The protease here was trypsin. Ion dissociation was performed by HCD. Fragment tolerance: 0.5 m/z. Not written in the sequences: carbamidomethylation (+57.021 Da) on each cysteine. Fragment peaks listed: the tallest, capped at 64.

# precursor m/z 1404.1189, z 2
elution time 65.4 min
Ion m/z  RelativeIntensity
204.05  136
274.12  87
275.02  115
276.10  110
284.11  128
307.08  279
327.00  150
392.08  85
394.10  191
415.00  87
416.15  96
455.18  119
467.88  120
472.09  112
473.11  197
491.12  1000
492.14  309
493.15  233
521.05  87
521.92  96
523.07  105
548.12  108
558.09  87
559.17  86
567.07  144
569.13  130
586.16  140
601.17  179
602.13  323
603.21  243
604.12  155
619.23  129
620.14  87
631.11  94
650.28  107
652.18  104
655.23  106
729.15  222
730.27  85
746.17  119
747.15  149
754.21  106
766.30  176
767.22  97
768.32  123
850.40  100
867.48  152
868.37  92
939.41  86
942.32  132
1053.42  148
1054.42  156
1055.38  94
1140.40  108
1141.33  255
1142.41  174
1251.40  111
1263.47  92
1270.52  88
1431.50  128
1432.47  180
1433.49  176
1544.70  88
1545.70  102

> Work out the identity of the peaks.
y2 +CK at 307.08, y3 +S at 394.10, y4 +P at 491.12, y5 +Q at 619.23, y6 +F at 766.30, y7 +T at 867.48, y9 +GE at 1053.42, y10 +S at 1140.40, y12 +YQ at 1431.50, y13 +I at 1544.70, b5 at 472.09, b6 +N at 586.16, b7 +C at 746.17, b12 at 1263.47, y5-H2O at 601.17, y5-NH3 at 602.13, b6-NH3 at 569.13, b7-NH3 at 729.15, y4 M+1 at 492.14, b7-NH3 M+1 at 730.27, y6 M+1 at 767.22, y7 M+1 at 868.37, y13 M+1 at 1545.70

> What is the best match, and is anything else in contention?
AVEGDNCVFDGVIYQSGETFQPSCK
Match confidence: almost certain, 99%